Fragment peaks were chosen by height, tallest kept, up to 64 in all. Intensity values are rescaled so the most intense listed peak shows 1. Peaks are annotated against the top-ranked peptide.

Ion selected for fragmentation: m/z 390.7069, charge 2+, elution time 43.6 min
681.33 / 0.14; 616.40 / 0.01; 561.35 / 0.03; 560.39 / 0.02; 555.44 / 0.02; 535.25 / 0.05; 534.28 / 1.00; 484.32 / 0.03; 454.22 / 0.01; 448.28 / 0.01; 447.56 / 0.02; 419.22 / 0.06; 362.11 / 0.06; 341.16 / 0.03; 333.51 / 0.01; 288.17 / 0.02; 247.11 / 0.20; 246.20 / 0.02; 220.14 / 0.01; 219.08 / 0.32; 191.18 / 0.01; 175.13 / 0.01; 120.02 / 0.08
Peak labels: nothing assigned
Top candidate: no peptide assigned
Neutral mass: 779.399 Da

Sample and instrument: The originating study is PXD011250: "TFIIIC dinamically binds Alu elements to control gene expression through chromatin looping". In terms of species, the sample is from Homo sapiens. Formaldehyde cross-linked cells, sonicated chromatin, immunoprecipitation with anti-GTF3C2 or IgG on protein A beads, on-bead LysC/trypsin digestion, C18 desalting; nano-LC C18 60-min gradient, LTQ Orbitrap Velos Pro, positive DDA, CID top10. Experimental condition: extract: chromatin immunoprecipitation, on-bead tryptic digest. The peptides result from digestion with trypsin. MS/MS on LTQ Orbitrap Velos, fragmentation by CID. Low-resolution MS/MS; allow 0.5 m/z on fragment masses.